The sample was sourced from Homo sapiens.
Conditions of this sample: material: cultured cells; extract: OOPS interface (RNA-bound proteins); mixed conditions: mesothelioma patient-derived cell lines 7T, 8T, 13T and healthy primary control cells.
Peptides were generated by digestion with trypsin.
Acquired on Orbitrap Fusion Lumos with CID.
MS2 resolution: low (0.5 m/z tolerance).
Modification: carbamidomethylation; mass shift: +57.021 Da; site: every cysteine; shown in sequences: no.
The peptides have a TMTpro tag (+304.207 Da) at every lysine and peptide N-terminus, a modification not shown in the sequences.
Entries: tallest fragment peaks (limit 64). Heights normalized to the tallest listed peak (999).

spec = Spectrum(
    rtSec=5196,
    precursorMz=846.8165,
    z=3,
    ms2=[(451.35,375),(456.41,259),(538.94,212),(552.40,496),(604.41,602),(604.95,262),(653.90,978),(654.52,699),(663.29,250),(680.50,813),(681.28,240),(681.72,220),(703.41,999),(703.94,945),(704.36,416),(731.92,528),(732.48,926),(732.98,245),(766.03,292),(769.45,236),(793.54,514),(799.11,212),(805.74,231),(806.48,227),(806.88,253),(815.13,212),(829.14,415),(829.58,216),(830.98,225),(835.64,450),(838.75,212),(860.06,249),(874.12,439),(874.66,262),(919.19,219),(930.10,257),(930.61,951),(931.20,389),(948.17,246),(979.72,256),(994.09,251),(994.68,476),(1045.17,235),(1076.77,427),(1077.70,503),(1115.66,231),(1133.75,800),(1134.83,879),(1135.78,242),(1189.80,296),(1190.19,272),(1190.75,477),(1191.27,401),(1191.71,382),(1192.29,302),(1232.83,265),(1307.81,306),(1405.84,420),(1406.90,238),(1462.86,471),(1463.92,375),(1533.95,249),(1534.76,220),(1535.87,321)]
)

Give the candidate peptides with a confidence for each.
{"RQFASQANVVGPWIQTK": "confident, 99%"}

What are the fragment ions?
y1 (451.35); y6++ (538.94); y2 (552.40); b8++ (604.41); b9++ (653.90); y3 (680.50); b10++ (703.41); b11++ (731.92); y4 (793.54); b14++ (930.10); y5 (979.72); b15++ (994.09); y6 (1076.77); y7-H2O (1115.66); y7 (1133.75); y8 (1232.83); b10 (1405.84); b10 iso1 (1406.90); b11 (1462.86); b11 iso1 (1463.92)

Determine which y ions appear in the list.
y1, y2, y3, y4, y5, y6, y7 and y8.

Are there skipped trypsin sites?
The peptide has 1, after R1.

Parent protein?
Alpha-actinin-4 (ACTN4, O43707), residues 652 to 668.

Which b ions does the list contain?
b8, b9, b10, b11, b14 and b15.